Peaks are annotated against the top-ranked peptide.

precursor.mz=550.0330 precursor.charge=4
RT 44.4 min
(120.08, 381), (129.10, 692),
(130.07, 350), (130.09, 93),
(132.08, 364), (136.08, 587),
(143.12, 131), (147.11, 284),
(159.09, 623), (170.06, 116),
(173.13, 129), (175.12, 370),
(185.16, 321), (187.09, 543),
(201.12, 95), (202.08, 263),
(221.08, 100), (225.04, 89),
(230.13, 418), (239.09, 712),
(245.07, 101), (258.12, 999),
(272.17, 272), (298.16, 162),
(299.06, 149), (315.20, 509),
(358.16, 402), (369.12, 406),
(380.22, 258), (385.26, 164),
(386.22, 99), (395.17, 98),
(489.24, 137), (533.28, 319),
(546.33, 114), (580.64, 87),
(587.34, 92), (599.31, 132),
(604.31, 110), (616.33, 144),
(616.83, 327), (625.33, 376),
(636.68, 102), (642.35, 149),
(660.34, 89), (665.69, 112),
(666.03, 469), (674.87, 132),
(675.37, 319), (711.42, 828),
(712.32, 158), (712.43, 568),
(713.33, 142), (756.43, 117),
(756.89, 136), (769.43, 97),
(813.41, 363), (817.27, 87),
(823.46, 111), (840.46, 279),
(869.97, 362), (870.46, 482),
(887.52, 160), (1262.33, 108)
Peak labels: 175.12 = y(1) +R | 272.17 = y(2) +P | 386.22 = y(3) +N | 533.28 = y(4) +F | 625.33 = y(9)(2+) | 674.87 = y(10)(2+) +V | 813.41 = y(12)(2+) +NY | 869.97 = y(13)(2+) +I | 665.69 = y(16)(3+) +AGK | 202.08 = b(2) +SN | 604.31 = b(15)(3+) | 616.83 = b(11)-H2O(2+) | 120.08 = imm F | 136.08 = imm Y | 666.03 = y(16)(3+) 13C | 675.37 = y(10)(2+) 13C | 870.46 = y(13)(2+) 13C
Putative IDs:
- SNAGKINYVFRHYIFNPR as its M+1 isotope, probability 0.50
- SN(deam)AGKINYVFRHYIFNPR, probability 0.25
- SNAGKIN(deam)YVFRHYIFNPR, probability 0.15
Protein's organism: Homo sapiens
Observed mass: 2196.103 Da (M+1 peak)

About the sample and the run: The sample material stems from Homo sapiens. Digested with trypsin. Fragmentation: HCD.